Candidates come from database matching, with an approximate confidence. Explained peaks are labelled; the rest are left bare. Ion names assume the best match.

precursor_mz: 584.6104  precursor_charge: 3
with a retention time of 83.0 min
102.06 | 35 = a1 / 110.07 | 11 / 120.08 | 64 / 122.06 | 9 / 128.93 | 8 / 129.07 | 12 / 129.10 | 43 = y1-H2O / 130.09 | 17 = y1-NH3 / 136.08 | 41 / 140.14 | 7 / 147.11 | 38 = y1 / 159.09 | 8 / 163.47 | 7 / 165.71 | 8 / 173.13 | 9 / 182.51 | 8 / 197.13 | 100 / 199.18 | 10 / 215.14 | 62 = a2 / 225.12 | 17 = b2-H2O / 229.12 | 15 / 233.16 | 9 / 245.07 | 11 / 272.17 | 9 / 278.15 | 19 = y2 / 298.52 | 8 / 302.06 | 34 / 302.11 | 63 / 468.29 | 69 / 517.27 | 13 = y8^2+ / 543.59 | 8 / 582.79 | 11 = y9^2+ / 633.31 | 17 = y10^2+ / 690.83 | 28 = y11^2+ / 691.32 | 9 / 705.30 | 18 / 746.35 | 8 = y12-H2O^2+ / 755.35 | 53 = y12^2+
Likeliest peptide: EIEDTMEIVREEMK, 99%
Modifications: none
Elemental formula: C72H122N18O28S2
Calculated monoisotopic mass: 1750.8117 Da
Neutral mass: 1750.809 Da
Residues whose order the peaks leave open: E1-I2, E7-E12

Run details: Sample: Arabidopsis thaliana. Recorded for this sample: strain: Columbia-0; genotype: wild type. Protease: trypsin. Mass spectrometer Q Exactive HF, fragmentation HCD.